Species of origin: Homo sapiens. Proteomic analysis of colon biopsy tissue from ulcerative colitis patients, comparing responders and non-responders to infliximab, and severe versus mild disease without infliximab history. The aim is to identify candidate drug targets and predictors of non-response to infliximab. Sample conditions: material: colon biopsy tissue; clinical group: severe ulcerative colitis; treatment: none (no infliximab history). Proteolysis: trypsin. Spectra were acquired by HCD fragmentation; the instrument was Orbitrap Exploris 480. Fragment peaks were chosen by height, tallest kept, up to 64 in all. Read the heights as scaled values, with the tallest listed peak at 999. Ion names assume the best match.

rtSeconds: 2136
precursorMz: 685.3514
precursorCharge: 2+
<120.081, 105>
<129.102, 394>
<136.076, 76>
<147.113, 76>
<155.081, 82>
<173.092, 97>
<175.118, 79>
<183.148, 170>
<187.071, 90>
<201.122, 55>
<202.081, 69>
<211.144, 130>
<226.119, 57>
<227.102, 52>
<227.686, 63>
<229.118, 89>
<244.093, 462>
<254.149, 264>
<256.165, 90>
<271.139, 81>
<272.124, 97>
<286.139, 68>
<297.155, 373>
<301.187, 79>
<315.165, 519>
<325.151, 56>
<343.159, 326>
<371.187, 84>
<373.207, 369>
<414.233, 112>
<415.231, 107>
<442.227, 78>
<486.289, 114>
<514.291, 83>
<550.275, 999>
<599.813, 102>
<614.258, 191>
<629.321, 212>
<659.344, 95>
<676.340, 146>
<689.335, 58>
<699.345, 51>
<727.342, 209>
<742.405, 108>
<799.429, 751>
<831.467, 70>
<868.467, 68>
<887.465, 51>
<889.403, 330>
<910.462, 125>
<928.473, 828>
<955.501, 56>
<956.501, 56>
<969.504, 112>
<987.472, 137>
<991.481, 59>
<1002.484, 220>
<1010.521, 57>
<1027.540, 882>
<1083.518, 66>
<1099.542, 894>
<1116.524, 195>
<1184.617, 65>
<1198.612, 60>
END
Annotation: {"147.113": "y1 +K", "301.187": "y3 +GP", "415.231": "y4 +N", "514.291": "y5 +V", "629.321": "y6 +D", "742.405": "y7 +I", "799.429": "y8 +G", "928.473": "y9 +E", "1027.540": "y10 +V", "187.071": "b2 +AD", "244.093": "b3 +G", "343.159": "b4 +V", "442.227": "b5 +V", "129.102": "y1-H2O", "910.462": "y9-H2O", "1010.521": "y10-NH3", "325.151": "b4-H2O", "315.165": "a4", "414.233": "a5", "676.340": "prec-H2O++", "256.165": "internal GVV", "271.139": "internal VNG", "272.124": "internal DGV", "286.139": "internal VEG"}
Best match: ADGVVEGIDVNGPK 99%
PTMs: none
Share of listed intensity explained: 47%
Bonds covered: 11 of 13
From protein: UBX domain-containing protein 7 (UBXN7, O94888)
Protein positions: 399-412
Protein's organism: Homo sapiens
Order not fixed by the main ion series: A1-D2, G12-P13